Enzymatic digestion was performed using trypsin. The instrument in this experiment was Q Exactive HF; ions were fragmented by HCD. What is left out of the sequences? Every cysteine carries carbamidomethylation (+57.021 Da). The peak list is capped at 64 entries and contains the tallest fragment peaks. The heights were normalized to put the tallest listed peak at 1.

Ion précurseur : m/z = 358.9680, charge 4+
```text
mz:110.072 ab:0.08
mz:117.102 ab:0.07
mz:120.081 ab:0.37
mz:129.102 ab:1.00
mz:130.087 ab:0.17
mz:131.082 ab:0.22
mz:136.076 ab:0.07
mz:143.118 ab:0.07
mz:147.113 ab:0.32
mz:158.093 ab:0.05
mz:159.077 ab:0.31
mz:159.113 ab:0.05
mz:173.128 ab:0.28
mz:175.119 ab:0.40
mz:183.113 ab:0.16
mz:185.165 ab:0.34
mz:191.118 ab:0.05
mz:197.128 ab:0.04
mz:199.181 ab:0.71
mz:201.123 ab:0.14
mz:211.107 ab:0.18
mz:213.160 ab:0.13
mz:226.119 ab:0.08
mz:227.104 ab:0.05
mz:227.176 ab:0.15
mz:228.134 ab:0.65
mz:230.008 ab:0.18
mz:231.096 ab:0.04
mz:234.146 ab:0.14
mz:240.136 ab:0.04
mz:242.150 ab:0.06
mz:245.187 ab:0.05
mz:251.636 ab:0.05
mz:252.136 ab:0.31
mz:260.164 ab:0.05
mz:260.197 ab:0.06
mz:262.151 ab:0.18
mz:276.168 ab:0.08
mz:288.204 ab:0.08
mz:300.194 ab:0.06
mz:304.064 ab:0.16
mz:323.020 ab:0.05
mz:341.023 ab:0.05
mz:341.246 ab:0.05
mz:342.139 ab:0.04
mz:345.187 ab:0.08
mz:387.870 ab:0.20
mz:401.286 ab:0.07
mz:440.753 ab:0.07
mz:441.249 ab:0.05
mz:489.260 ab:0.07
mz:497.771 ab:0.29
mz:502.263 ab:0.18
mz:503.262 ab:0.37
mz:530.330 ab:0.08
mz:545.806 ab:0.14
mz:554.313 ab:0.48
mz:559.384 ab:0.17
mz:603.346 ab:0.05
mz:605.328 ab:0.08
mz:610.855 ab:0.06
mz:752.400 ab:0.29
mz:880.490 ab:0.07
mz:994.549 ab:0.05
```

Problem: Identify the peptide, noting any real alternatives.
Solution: VLILNKFNEKSK, 0.99

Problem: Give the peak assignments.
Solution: y1 at 147.11; y2 at 234.15; y5 at 605.33; y6 at 752.40; y7 at 880.49; y7 2+ at 440.75; y8 2+ at 497.77; y9 2+ at 554.31; y10 2+ at 610.86; b2 at 213.16; y1-H2O at 129.10; y1-NH3 at 130.09; y8-NH3 2+ at 489.26; y9-NH3 2+ at 545.81; a2 at 185.17; Imm-F at 120.08

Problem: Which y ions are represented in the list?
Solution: y1, y2, y5, y6, y7, y8, y9 and y10.

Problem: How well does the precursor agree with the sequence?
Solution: The m/z calculates to 358.9685, so the error is -1.4 ppm.

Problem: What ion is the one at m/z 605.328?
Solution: The signal at m/z 605.328 is annotated y5: the last 5 residues (NEKSK), charge 1+.

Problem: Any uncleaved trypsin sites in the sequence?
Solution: After K6 and K10; 2 in total.